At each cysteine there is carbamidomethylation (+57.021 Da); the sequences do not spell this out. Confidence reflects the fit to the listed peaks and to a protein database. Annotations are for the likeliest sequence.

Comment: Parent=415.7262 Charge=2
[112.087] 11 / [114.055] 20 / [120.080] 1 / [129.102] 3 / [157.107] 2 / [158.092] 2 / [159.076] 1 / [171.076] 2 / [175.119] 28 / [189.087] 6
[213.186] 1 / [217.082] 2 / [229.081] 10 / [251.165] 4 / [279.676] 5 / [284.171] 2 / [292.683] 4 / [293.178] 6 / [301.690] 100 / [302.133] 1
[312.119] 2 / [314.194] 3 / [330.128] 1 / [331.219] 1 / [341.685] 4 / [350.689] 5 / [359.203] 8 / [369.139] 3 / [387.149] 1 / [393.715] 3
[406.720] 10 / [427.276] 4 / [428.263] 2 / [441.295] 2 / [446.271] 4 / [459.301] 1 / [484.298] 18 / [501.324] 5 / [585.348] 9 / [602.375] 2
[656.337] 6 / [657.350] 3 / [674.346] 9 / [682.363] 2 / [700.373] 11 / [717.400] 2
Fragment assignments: [(175.119, "y1 +R"), (331.219, "y2 +R"), (501.324, "y4 +GL"), (251.165, "y4++"), (602.375, "y5 +T"), (301.690, "y5++"), (717.400, "y6 +D"), (359.203, "y6++"), (114.055, "b1 +[+42.0106]-A"), (229.081, "b2 +D"), (330.128, "b3 +T"), (387.149, "b4 +G"), (656.337, "b6 +LR"), (157.107, "y1-H2O"), (158.092, "y1-NH3"), (314.194, "y2-NH3"), (427.276, "y3-NH3"), (484.298, "y4-NH3"), (585.348, "y5-NH3"), (292.683, "y5-H2O++"), (293.178, "y5-NH3++"), (700.373, "y6-NH3"), (350.689, "y6-NH3++"), (312.119, "b3-H2O"), (369.139, "b4-H2O"), (302.133, "a3"), (406.720, "precursor-H2O++"), (159.076, "internal-TG"), (189.087, "internal-DT-CO"), (217.082, "internal-DT"), (428.263, "internal-TGLR"), (112.087, "imm. R-NH3")]
Candidate: [+42.0106]-ADTGLRR (0.99)
PTMs: acetylation on the N-terminus; Calculated mass: 829.4406 Da; Mass error: -3.3 ppm; Matched intensity: 88%; Neutral mass: 829.438 Da

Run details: Sample origin: Mus musculus. Cleavage enzyme: trypsin. The instrument in this experiment was Q Exactive.